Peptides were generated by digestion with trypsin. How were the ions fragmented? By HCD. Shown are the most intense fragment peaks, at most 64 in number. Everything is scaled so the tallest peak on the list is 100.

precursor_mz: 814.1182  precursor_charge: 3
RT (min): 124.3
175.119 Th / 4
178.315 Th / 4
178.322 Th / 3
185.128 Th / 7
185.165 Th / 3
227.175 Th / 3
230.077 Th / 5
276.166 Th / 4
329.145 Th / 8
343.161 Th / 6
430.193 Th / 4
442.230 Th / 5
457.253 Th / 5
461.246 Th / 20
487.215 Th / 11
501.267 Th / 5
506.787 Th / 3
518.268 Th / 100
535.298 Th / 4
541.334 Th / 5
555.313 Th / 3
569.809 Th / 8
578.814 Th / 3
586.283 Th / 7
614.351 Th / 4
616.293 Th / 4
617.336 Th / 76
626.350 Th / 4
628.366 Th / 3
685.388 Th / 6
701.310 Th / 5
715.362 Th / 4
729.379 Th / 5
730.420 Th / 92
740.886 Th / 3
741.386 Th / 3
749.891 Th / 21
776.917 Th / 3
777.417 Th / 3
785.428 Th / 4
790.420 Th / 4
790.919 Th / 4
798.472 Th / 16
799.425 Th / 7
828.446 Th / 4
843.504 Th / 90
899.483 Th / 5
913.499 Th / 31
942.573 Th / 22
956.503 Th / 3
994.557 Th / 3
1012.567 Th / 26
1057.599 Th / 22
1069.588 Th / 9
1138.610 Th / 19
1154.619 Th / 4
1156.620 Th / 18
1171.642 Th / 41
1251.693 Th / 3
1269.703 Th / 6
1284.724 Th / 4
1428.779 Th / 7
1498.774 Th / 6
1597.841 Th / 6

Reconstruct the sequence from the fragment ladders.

With a charge of 3+, the precursor at m/z 814.1182 amounts to 2439.333 Da as a neutral molecule.

Reading from the C-terminal end, the y series starts at water plus a proton (19.018):
y1 175.119: +156.101 = R
y2 276.166: +101.047 = T
y4 461.246: +185.080 = a mass that would fit A + N, or G + Q
y5 518.268: +57.022 = G
y6 617.336: +99.068 = V
y7 730.420: +113.084 = L/I
y8 843.504: +113.084 = L/I
y9 942.573: +99.069 = V
y10 1057.599: +115.026 = D
y11 1171.642: +114.043 = N
y12 1284.724: +113.082 = L/I
y14 1428.779: +144.055 = a mass that would fit G + S
Beyond the last y ion, up to the whole peptide (MH+): 1011.56 = an unread stretch

b series, read from the N-terminus, starting from a proton (1.007):
b2 185.128: +184.121 = a mass that would fit A + L/I
b? 541.334: +356.206 = an unread stretch
b? 628.366: +87.032 = S
b? 685.388: +57.022 = G
b? 798.472: +113.084 = L/I
b? 913.499: +115.027 = D
b? 1012.567: +99.068 = V
b? 1069.588: +57.021 = G
b? 1156.620: +87.032 = S
b? 1269.703: +113.083 = L/I
b? 1498.774: +229.071 = a mass that would fit D + N
b? 1597.841: +99.067 = V

These singly charged ions give only part of the sequence: <gap 184.121><gap 356.206>SGLDVGSLNDVLLVG<gap 185.080>TR. Any L could be I.

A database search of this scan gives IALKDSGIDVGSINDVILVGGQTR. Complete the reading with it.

IA weighs 184.121, for the gap of 184.121.
LKD weighs 356.206, for the gap of 356.206.
GQ weighs 185.080, for the gap of 185.080.
The whole peptide comes to 2439.333 Da, against 2439.333 measured.

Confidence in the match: 99%
Fragment matches: 175.119 -> y1; 276.166 -> y2; 461.246 -> y4; 518.268 -> y5; 617.336 -> y6; 730.420 -> y7; 843.504 -> y8; 942.573 -> y9; 1057.599 -> y10; 1171.642 -> y11; 1284.724 -> y12; 1428.779 -> y14; 185.128 -> b2; 541.334 -> b5; 628.366 -> b6; 685.388 -> b7; 798.472 -> b8; 913.499 -> b9; 457.253 -> b9++; 1012.567 -> b10; 506.787 -> b10++; 1069.588 -> b11; 535.298 -> b11++; 1156.620 -> b12; 578.814 -> b12++; 1269.703 -> b13; 1498.774 -> b15; 749.891 -> b15++; 1597.841 -> b16; 799.425 -> b16++; 1154.619 -> y11-NH3; 994.557 -> b10-H2O; 1138.610 -> b12-H2O; 569.809 -> b12-H2O++; 1251.693 -> b13-H2O; 626.350 -> b13-H2O++; 740.886 -> b15-H2O++; 790.420 -> b16-H2O++; 790.919 -> b16-NH3++; 227.175 -> int(IL); 230.077 -> int(ND); 329.145 -> int(NDV); 343.161 -> int(IND); 430.193 -> int(SIND); 442.230 -> int(INDV); 741.386 -> b15-H2O++ iso1